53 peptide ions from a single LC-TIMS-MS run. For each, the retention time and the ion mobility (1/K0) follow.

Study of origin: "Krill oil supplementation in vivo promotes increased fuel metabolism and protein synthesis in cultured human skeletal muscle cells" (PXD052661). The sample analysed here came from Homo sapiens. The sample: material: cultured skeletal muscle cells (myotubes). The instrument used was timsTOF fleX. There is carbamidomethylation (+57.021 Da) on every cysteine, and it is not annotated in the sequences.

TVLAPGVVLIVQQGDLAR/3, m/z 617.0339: 46.7 min, 1/K0 0.877
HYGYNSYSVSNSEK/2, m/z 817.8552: 10.9 min, 1/K0 0.927
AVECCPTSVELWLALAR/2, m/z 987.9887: 51.5 min, 1/K0 1.056
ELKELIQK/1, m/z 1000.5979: 13.7 min, 1/K0 1.270
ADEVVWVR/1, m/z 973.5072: 22.1 min, 1/K0 1.273
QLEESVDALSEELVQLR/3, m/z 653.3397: 49.4 min, 1/K0 0.860
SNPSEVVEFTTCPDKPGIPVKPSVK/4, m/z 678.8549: 28.1 min, 1/K0 0.880
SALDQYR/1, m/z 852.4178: 11.7 min, 1/K0 1.214
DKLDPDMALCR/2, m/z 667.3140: 20.7 min, 1/K0 0.875
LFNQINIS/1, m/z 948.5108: 33.9 min, 1/K0 1.273
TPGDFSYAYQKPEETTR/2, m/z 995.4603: 18.8 min, 1/K0 1.059
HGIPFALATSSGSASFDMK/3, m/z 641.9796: 33.7 min, 1/K0 0.898
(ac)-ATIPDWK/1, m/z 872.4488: 31.6 min, 1/K0 1.222
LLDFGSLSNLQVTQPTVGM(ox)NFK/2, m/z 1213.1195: 49.1 min, 1/K0 1.150
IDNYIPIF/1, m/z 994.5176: 51.3 min, 1/K0 1.272
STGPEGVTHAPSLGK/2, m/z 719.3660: 13.8 min, 1/K0 0.911
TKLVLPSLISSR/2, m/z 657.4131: 31.3 min, 1/K0 0.884
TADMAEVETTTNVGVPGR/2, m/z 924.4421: 25.2 min, 1/K0 1.011
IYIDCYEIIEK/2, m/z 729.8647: 33.1 min, 1/K0 0.925
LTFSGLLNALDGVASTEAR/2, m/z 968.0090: 57.4 min, 1/K0 1.024
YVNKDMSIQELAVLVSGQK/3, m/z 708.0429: 42.4 min, 1/K0 0.879
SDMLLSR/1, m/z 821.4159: 16.7 min, 1/K0 1.202
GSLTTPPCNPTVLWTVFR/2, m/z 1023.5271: 51.2 min, 1/K0 1.065
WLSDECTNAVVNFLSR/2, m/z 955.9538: 47.0 min, 1/K0 1.025
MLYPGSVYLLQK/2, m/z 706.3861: 36.8 min, 1/K0 0.901
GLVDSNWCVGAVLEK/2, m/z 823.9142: 40.1 min, 1/K0 0.957
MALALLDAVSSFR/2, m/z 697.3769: 52.9 min, 1/K0 0.914
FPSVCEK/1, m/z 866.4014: 13.7 min, 1/K0 1.218
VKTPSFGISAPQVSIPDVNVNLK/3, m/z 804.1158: 43.4 min, 1/K0 0.882
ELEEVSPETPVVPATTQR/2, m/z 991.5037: 27.3 min, 1/K0 1.061
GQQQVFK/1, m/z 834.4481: 8.4 min, 1/K0 1.213
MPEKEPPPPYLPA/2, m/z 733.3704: 25.8 min, 1/K0 0.911
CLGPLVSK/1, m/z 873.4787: 17.4 min, 1/K0 1.246
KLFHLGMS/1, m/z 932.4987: 20.7 min, 1/K0 1.274
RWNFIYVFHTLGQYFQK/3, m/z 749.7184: 53.7 min, 1/K0 0.884
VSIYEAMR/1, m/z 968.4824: 21.5 min, 1/K0 1.273
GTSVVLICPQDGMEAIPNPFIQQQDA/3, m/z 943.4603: 57.6 min, 1/K0 0.932
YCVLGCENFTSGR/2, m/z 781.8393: 25.6 min, 1/K0 0.926
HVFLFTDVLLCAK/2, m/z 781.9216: 46.3 min, 1/K0 0.963
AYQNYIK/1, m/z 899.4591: 12.5 min, 1/K0 1.265
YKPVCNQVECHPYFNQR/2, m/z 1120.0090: 15.4 min, 1/K0 1.115
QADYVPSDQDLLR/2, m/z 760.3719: 27.3 min, 1/K0 0.927
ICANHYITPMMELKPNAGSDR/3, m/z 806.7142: 26.5 min, 1/K0 0.902
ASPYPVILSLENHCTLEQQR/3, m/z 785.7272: 34.9 min, 1/K0 0.866
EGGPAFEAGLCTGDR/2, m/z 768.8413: 23.1 min, 1/K0 0.915
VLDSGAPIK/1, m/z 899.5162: 14.5 min, 1/K0 1.263
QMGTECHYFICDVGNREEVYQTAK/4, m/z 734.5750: 24.7 min, 1/K0 0.884
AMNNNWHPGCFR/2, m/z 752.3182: 17.0 min, 1/K0 0.924
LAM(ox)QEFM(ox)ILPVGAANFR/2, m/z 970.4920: 43.9 min, 1/K0 1.027
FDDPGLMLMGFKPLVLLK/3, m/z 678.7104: 57.7 min, 1/K0 0.908
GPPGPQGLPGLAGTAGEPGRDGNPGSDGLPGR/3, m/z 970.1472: 29.1 min, 1/K0 0.928
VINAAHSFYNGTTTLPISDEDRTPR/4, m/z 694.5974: 27.1 min, 1/K0 0.859
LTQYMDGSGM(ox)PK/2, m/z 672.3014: 13.0 min, 1/K0 0.865